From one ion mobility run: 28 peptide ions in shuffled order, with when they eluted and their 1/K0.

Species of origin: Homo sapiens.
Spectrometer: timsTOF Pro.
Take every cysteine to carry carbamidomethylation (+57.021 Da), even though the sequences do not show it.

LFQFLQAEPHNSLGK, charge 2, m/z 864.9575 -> 1/K0 1.136, RT 61.9 min
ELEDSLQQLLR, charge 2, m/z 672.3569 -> 1/K0 0.960, RT 77.2 min
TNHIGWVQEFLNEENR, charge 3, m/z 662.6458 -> 1/K0 0.862, RT 70.4 min
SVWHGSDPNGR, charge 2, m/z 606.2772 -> 1/K0 0.905, RT 18.5 min
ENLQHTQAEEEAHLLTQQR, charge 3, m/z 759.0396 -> 1/K0 1.005, RT 41.0 min
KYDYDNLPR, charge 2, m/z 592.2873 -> 1/K0 0.928, RT 32.2 min
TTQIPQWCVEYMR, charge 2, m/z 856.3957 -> 1/K0 1.098, RT 66.2 min
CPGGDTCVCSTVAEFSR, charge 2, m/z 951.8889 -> 1/K0 1.114, RT 53.1 min
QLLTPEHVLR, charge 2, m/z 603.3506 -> 1/K0 0.940, RT 43.5 min
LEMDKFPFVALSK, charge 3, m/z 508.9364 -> 1/K0 0.805, RT 76.4 min
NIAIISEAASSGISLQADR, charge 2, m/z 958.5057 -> 1/K0 1.158, RT 73.7 min
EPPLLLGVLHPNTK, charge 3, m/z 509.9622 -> 1/K0 0.844, RT 68.4 min
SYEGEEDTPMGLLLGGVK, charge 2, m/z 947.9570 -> 1/K0 1.164, RT 88.1 min
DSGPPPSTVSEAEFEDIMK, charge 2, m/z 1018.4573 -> 1/K0 1.189, RT 74.4 min
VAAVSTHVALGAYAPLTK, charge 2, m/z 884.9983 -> 1/K0 1.217, RT 56.1 min
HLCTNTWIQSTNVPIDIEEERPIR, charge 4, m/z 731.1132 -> 1/K0 0.990, RT 69.1 min
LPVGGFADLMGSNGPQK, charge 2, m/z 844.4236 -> 1/K0 1.081, RT 71.3 min
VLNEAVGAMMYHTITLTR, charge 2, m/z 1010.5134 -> 1/K0 1.284, RT 76.3 min
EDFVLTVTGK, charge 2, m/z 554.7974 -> 1/K0 0.883, RT 57.1 min
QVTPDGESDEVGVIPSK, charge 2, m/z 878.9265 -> 1/K0 1.077, RT 46.5 min
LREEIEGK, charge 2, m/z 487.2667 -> 1/K0 0.854, RT 16.3 min
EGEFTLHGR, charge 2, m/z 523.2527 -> 1/K0 0.846, RT 26.2 min
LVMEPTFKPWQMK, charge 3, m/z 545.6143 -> 1/K0 0.883, RT 65.3 min
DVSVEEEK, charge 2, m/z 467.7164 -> 1/K0 0.805, RT 20.8 min
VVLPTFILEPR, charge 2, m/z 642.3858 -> 1/K0 0.948, RT 85.5 min
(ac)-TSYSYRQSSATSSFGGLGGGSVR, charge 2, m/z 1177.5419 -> 1/K0 1.257, RT 65.3 min
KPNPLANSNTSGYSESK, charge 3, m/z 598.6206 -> 1/K0 0.851, RT 24.7 min
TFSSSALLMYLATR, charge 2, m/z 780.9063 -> 1/K0 1.050, RT 90.5 min